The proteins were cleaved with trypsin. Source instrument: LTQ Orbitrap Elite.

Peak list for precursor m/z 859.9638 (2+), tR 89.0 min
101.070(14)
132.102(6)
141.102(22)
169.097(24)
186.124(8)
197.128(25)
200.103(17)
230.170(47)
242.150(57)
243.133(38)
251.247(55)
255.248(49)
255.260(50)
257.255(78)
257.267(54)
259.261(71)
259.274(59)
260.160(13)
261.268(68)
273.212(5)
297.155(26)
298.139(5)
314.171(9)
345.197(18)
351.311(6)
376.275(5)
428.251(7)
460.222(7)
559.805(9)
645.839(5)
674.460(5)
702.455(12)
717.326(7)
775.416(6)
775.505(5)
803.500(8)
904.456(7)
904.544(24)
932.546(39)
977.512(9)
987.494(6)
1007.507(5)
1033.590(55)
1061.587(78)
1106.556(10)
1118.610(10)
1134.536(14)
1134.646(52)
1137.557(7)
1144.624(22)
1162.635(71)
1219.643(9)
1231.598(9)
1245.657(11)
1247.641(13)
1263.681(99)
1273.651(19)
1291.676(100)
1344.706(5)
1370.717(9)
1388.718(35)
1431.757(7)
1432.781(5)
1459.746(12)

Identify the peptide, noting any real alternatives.
[TMT6plex]-DK[TMT6plex]TEETEPAQI
Certainty: almost certain

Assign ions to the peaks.
101.07 (immonium Q) | 132.10 (y_1) | 230.17 (cleaved tag) | 242.15 (y_2-H2O) | 243.13 (y_2-NH3) | 260.16 (y_2) | 297.16 (int. PAQ) | 298.14 (int. EPA) | 314.17 (y_3-NH3) | 345.20 (b_1) | 428.25 (y_4) | 674.46 (a_2) | 702.46 (b_2) | 775.51 (a_3) | 803.50 (b_3) | 904.54 (a_4) | 932.55 (b_4) | 1033.59 (a_5) | 1061.59 (b_5) | 1134.65 (a_6) | 1144.62 (b_6-H2O) | 1162.64 (b_6) | 1263.68 (a_7) | 1291.68 (b_7) | 1370.72 (b_8-H2O) | 1388.72 (b_8)

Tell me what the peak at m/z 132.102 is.
The identity of the m/z 132.102 peak is y_1: the last residue (I), charge 1+.

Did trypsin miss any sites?
The chain stayed uncut after K2, which makes 1.